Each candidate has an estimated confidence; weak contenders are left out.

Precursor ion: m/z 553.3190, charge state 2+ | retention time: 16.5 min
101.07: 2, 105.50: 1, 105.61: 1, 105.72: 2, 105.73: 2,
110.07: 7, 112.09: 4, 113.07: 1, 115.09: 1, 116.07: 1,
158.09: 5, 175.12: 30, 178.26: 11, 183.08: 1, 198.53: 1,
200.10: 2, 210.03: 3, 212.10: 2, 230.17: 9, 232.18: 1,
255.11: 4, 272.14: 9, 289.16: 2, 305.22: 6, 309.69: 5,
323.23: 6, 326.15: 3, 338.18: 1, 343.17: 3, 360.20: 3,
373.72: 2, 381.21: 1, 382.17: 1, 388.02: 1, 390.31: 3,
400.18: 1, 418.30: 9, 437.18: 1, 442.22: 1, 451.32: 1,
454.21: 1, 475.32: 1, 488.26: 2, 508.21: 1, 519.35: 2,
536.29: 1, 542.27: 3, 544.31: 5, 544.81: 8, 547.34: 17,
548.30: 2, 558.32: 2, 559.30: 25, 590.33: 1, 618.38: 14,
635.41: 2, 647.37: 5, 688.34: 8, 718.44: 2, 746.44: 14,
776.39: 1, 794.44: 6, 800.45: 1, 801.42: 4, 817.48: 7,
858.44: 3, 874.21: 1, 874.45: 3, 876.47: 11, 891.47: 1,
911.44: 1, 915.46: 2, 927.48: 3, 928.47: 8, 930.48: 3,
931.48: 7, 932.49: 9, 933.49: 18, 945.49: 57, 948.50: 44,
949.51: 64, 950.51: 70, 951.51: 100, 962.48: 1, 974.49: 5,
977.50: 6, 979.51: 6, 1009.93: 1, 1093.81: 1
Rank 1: (tmtpro)-LEAQANR - 99%
Formula: C40[13C]7H81N13[15N]2O15; Calculated mass: 1104.6212 Da; Mass error: +2.0 ppm; Explained intensity: 26%; Cleavages seen: 6 of 6; Source protein: Mitochondrial potassium channel (Ccdc51, Q3URS9); Location: 373-379; Observed mass: 1104.623 Da; Order not shown by the fragments: none
Explained peaks: 175.12 y1; 559.30 y5; 547.34 b2; 746.44 b4; 618.38 b3; 418.30 b1; 272.14 y2-NH3; 688.34 y6; 544.81 p-NH3++; 817.48 b5; 305.22 tag ion; 544.31 p-H2O++; 158.09 y1-NH3; 112.09 imm(R-NH3); 360.20 y3; 542.27 y5-NH3; 343.17 y3-NH3; 390.31 a1; 519.35 a2; 101.07 imm(Q); 718.44 a4; 488.26 y4; 289.16 y2; 800.45 b5-NH3; 400.18 internal-EAQA

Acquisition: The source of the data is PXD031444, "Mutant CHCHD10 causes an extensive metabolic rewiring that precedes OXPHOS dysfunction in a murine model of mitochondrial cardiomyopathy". Sample source (organism): Mus musculus. Conditions of this sample: material: heart. Peptides were generated by digestion with trypsin. Fragmentation by HCD; spectra measured on Orbitrap Fusion Lumos.